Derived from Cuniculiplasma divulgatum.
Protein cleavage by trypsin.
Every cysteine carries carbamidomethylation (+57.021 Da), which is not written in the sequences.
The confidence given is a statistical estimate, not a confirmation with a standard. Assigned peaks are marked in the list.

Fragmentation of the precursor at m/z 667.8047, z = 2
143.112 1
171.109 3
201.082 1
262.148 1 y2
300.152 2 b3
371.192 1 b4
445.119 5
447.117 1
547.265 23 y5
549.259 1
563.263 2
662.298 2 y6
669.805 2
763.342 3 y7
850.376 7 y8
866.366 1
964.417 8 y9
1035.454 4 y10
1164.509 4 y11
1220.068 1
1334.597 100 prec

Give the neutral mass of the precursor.
The calculation (m/z − 1.00728) × 2 returns 1333.595 Da.

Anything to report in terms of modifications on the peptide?
No, none.

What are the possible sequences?
1) VAEANSTDPGMSR	99%

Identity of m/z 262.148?
m/z 262.148 is labelled y2, which refers to the last 2 residues (SR), charge 1+.

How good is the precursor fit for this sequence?
Error in ppm: +1.2 (calculated m/z 667.8039).

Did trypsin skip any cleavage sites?
No.